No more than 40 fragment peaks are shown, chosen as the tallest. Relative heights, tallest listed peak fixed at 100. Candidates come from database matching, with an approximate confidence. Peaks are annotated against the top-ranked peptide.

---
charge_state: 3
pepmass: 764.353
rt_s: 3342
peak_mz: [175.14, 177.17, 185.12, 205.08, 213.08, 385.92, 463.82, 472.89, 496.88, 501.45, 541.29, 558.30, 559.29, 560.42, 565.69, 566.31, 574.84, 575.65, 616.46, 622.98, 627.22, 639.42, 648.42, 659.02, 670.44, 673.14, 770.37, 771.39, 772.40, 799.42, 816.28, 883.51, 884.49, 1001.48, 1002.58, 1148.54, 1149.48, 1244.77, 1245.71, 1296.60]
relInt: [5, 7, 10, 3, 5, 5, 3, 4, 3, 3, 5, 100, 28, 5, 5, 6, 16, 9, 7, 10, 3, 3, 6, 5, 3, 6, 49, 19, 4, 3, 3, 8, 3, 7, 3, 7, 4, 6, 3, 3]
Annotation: [(175.14, "y1 +R"), (558.30, "y5"), (770.37, "y7 +PD"), (385.92, "y7^2"), (883.51, "y8 +L"), (205.08, "b2 +GF"), (670.44, "b6"), (799.42, "b7 +E"), (1001.48, "b9 +SD"), (501.45, "b9^2"), (1148.54, "b10 +M(ox)"), (574.84, "b10^2"), (648.42, "b11^2 +M(ox)"), (541.29, "y5-NH3"), (639.42, "b11-H2O^2"), (177.17, "a2"), (559.29, "y5 iso1"), (771.39, "y7 iso1"), (884.49, "y8 iso1"), (1002.58, "b9 iso1"), (1149.48, "b10 iso1")]
Possible peptides: {"GFQSIHESDM(ox)M(ox)LLPDPNTAR": "near certain, 99%"}
Theoretical neutral mass: 2290.0358 Da
Backbone bonds with an ion: 10 of 19
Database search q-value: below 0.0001
Organism: Mycolicibacterium smegmatis
Order taken from the database: G1-F2, Q3-H6, S8-D9, P14-D15, P16-A19

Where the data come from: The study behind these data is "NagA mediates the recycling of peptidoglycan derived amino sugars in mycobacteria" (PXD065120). The analysed material came from Mycolicibacterium smegmatis. Experimental condition: material: whole cells; medium: Middlebrook 7H9; time: mid-exponential phase (OD600 0.8); genotype: nagA deletion mutant. Protease used: trypsin. Acquisition instrument: Orbitrap Fusion. Fragment masses are of low resolution, good to about 0.5 m/z.